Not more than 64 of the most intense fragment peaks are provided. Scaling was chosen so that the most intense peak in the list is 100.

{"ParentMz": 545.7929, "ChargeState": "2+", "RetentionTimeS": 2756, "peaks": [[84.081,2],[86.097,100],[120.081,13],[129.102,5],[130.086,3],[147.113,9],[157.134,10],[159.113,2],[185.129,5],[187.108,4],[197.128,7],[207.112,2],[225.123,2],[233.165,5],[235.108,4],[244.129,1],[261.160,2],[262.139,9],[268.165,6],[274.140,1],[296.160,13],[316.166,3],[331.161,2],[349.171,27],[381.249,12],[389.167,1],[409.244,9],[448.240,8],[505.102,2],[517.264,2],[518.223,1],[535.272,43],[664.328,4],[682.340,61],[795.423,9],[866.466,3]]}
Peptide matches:
1. (-17.03)-QLALFSVSDK - 99%
Elemental formula: C50H79N11O16
Share of listed intensity explained: 98%
Backbone bonds with an ion: 8 of 9
Observed mass: 1089.571 Da
Order not shown by the fragments: Q1-L2
Interpreted peaks:
- 84.081: immonium K-NH3
- 86.097: immonium L/I
- 120.081: immonium F
- 129.102: y1-H2O
- 130.086: y1-NH3
- 147.113: y1
- 157.134: internal-LA-CO
- 159.113: internal-SV-CO
- 185.129: internal-LA
- 187.108: internal-SV
- 197.128: a2
- 207.112: b2-H2O
- 225.123: b2
- 233.165: internal-LF-CO
- 235.108: internal-FS
- 244.129: y2-H2O
- 261.160: internal-LF
- 262.139: y2
- 268.165: a3
- 274.140: internal-SVS
- 296.160: b3
- 331.161: y3-H2O
- 349.171: y3
- 381.249: a4
- 389.167: internal-SVSD
- 409.244: b4
- 448.240: y4
- 517.264: y5-H2O
- 535.272: y5
- 664.328: y6-H2O
- 682.340: y6
- 795.423: y7
- 866.466: y8

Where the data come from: Sample source (organism): Homo sapiens. Recorded for this sample: run type: fraction series; strain: Hep3B; material: cells; health: hepatocellular carcinoma; method: Q Exactive, data-dependent LC-MS/MS; fraction: fraction 13. Fragment ions were generated by HCD.